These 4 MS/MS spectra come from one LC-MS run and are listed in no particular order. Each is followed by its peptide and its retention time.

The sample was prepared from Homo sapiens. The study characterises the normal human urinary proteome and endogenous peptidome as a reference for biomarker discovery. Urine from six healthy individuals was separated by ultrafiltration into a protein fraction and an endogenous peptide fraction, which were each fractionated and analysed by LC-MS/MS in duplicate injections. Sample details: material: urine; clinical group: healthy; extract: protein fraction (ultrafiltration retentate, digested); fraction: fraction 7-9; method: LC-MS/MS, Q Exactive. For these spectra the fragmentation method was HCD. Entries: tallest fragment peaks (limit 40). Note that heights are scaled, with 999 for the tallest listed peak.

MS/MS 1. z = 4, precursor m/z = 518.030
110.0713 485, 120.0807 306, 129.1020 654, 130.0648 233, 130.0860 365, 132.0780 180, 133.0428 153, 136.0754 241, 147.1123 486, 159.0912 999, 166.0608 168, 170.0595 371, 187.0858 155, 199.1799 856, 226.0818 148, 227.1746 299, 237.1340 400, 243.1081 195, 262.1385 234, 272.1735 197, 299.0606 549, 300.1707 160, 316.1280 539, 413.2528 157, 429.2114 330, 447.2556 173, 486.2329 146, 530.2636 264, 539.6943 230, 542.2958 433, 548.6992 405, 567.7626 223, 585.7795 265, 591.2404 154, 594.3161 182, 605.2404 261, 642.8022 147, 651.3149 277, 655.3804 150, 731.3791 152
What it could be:
1. LIWELLNQAQEHFGKDK	90%
Fragment assignments: 147.1123 = y1 | 262.1385 = y2 | 447.2556 = y4 | 594.3161 = y5 | 731.3791 = y6 | 530.2636 = y9(2+) | 651.3149 = y11(2+) | 227.1746 = b2 | 413.2528 = b3 | 542.2958 = b4 | 655.3804 = b5 | 129.1020 = y1-H2O | 130.0860 = y1-NH3 | 486.2329 = y8-NH3(2+) | 585.7795 = y10-NH3(2+) | 642.8022 = y11-NH3(2+) | 199.1799 = a2 | 243.1081 = int NQ | 272.1735 = int IW-CO | 300.1707 = int IW | 316.1280 = int WE | 429.2114 = int IWE | 110.0713 = H immonium | 120.0807 = F immonium | 159.0912 = W immonium
RT: 43.2 min

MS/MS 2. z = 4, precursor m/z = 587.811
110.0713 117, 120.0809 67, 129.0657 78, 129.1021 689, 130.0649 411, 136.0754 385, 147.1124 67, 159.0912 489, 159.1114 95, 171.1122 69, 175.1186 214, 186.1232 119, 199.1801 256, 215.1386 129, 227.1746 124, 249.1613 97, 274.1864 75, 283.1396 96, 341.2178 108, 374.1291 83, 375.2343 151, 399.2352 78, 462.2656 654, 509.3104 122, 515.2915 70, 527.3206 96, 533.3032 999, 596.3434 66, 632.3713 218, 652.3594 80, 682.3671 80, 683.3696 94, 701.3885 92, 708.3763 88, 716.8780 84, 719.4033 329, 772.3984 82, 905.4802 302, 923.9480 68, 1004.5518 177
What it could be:
1. ELKGVSSSQENGKVWSVASTVR	99%
Fragment assignments: 175.1186 = y1 | 274.1864 = y2 | 375.2343 = y3 | 462.2656 = y4 | 533.3032 = y5 | 632.3713 = y6 | 719.4033 = y7 | 905.4802 = y8 | 1004.5518 = y9 | 652.3594 = y12(2+) | 716.8780 = y13(2+) | 527.3206 = b5 | 701.3885 = b7 | 515.2915 = y5-H2O | 772.3984 = y14-NH3(2+) | 509.3104 = b5-H2O | 596.3434 = b6-H2O | 683.3696 = b7-H2O | 215.1386 = a2 | 171.1122 = int VA | 186.1232 = int KG | 399.2352 = int NGKV | 159.0912 = W immonium
RT: 27.4 min

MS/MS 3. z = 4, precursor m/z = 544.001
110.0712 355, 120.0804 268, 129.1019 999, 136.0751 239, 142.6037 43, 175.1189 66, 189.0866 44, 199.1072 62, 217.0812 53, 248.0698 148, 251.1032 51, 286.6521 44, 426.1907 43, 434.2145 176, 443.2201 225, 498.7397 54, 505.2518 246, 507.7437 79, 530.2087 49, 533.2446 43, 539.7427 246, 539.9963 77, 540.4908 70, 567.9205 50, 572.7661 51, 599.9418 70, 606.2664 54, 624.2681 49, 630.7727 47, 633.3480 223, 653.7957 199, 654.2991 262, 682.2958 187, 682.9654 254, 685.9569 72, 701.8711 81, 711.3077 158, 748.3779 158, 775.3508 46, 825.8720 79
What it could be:
1. KSC[Carbamidomethyl]FTKDYEEHDKAC[Carbamidomethyl]VR	99%
Fragment assignments: 175.1189 = y1 | 434.2145 = y3 | 505.2518 = y4 | 633.3480 = y5 | 748.3779 = y6 | 443.2201 = y7(2+) | 507.7437 = y8(2+) | 653.7957 = y10(2+) | 711.3077 = y11(2+) | 775.3508 = y12(2+) | 825.8720 = y13(2+) | 599.9418 = y14(3+) | 682.2958 = y16(3+) | 498.7397 = y8-H2O(2+) | 199.1072 = b2-NH3 | 606.2664 = b5-H2O | 539.7427 = precursor-NH3(4+) | 248.0698 = int SC[Carbamidomethyl] | 110.0712 = H immonium | 120.0804 = F immonium | 136.0751 = Y immonium | 539.9963 = precursor-NH3(4+)+i | 654.2991 = y10(2+)+i
RT: 15.4 min

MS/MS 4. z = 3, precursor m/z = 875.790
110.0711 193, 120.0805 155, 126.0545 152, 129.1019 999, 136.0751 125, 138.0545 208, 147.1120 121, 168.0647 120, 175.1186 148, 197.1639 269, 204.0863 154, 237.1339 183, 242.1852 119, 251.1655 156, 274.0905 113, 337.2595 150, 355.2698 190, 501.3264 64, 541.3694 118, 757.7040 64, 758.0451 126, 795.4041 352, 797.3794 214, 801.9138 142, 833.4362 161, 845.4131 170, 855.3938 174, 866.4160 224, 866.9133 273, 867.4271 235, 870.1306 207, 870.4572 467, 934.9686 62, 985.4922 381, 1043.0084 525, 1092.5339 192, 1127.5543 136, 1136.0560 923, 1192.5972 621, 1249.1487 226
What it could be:
1. KLISVDTEHSNIYLQNGPDRIGR	90%
Fragment assignments: 175.1186 = y1 | 501.3264 = y4 | 251.1655 = y4(2+) | 801.9138 = y14(2+) | 934.9686 = y16(2+) | 985.4922 = y17(2+) | 1043.0084 = y18(2+) | 1092.5339 = y19(2+) | 1136.0560 = y20(2+) | 757.7040 = y20(3+) | 1192.5972 = y21(2+) | 795.4041 = y21(3+) | 1249.1487 = y22(2+) | 242.1852 = b2 | 355.2698 = b3 | 541.3694 = b5 | 337.2595 = b3-H2O | 110.0711 = H immonium | 136.0751 = Y immonium | 758.0451 = y20(3+)+i
RT: 27.9 min